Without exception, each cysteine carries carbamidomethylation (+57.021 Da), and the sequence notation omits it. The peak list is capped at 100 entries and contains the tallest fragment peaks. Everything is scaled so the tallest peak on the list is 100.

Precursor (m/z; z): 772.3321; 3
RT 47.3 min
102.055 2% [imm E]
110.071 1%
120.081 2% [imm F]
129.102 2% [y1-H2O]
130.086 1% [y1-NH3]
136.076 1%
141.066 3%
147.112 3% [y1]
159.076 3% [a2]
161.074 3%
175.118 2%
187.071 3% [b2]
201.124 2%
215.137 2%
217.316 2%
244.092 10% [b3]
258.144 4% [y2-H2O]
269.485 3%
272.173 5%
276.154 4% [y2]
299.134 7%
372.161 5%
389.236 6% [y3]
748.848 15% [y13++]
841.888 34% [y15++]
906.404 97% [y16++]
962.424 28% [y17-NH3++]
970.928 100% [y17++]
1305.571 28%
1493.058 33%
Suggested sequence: GEGMEEGEFSEAREDMAALEK
ID confidence: highly likely
Modifications: none; Elemental formula: C94H147N25O39S2; Precursor error: +0.7 ppm; Cleavages seen: 9 of 20; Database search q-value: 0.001; Peptide ends: one end was not made by the enzyme; Order taken from the database: G1-E2, G7-E8, F9-A18

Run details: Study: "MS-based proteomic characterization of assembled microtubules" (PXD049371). In terms of species, the sample is from Bos taurus. The peptides result from digestion with trypsin. The instrument used was Q Exactive HF.